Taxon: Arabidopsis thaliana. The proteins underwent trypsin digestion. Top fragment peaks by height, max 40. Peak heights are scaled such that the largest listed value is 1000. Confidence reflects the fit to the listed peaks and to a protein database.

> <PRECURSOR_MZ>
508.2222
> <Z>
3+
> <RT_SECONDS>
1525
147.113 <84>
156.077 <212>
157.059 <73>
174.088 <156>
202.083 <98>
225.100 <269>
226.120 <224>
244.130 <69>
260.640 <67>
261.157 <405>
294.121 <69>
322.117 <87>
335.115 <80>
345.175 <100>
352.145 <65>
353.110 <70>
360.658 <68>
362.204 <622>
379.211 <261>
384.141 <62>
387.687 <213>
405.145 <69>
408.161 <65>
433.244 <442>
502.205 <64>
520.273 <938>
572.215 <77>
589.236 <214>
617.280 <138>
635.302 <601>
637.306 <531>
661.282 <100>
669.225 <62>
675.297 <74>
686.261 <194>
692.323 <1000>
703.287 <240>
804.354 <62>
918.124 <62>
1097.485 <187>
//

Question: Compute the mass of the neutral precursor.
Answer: Multiplying (m/z − 1.00728) by 3 gives a neutral mass of 1521.645 Da.

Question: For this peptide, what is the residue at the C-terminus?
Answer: Lysine [K].

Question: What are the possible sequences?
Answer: NSSHYNQGDSATNK (prob. 99%)

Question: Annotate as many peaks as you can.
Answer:
- y7, 692.32
- y5, 520.27
- y3, 362.20
- y6, 635.30
- y4, 433.24
- y2, 261.16
- internal-SH, 225.10
- b6, 703.29
- b5, 589.24
- b6-17, 686.26
- y10, 1097.49
- a2, 174.09
- y6-18, 617.28
- y12(2+), 661.28
- y3-17, 345.18
- b2, 202.08
- y1, 147.11
- b5-17, 572.22
- y7-17, 675.30
- y2-17, 244.13
- y5(2+), 260.64
- b4-18, 408.16
- b6(2+), 352.15
- b9(2+), 502.21

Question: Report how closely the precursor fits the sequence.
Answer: Compared with the calculated m/z (508.2221), the error amounts to +0.2 ppm.

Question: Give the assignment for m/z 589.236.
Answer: The signal at m/z 589.236 corresponds to b5, namely the first 5 residues (NSSHY), charge 1+.

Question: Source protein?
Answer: Protein MODIFIER OF SNC1 1 (MOS1, Q9SB63), residues 567 to 580 (shared; other genes: 4).

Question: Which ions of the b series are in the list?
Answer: b2, b5, b6 and b9.